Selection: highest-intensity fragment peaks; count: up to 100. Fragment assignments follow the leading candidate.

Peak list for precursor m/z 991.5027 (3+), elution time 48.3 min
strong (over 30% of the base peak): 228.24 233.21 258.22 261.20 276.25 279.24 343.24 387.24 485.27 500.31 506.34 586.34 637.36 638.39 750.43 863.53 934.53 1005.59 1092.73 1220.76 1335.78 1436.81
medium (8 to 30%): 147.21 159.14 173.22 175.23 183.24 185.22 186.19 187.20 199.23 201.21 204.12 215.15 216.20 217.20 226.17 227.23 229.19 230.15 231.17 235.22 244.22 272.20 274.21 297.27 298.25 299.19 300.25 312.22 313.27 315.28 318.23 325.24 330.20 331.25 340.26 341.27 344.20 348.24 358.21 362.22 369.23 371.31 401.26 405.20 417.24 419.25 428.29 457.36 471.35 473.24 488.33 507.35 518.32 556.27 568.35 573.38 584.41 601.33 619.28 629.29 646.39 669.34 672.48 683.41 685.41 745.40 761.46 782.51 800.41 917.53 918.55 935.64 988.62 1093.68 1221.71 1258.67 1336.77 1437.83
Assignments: 147.21 = y1; 276.25 = y2; 405.20 = y3; 506.34 = y4; 637.36 = y5; 750.43 = y6; 863.53 = y7; 934.53 = y8; 1005.59 = y9; 1092.73 = y10; 1220.76 = y12; 1335.78 = y13; 1436.81 = y14; 228.24 = b2; 325.24 = b3; 488.33 = b4; 646.39 = b6; 745.40 = b7; 988.62 = b10; 258.22 = y2-H2O; 387.24 = y3-H2O; 471.35 = b4-NH3; 1258.67 = b13-H2O; 297.27 = a3; 917.53 = b9 or y8-NH3; 507.35 = y4 isotope; 638.39 = y5 isotope; 935.64 = y8 isotope; 1093.68 = y10 isotope; 1221.71 = y12 isotope; 1336.77 = y13 isotope; 1437.83 = y14 isotope
Potential peptides: {"VKPYGTVTAANSSFLTDGASAALIMTEEK": 0.99}
Calculated mass: 2971.4849 Da; Matched intensity: 41%; Backbone bonds with an ion: 19 of 28; Protein: acetyl-CoA C-acyltransferase (551775, A0A7M7RCD8); Position in protein: 286-314; Protein's organism: Apis mellifera; Precursor neutral mass: 2971.486 Da; Specificity: one end was not made by the enzyme

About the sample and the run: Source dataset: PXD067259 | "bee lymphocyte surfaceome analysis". The origin of the sample is Apis mellifera. Recorded for this sample: material: hemocytes; extract: cell-surface tryptic shaving peptides. Protease: trypsin. Instrument and fragmentation method: Orbitrap Exploris 240, HCD. Fragment tolerance: 0.5 m/z.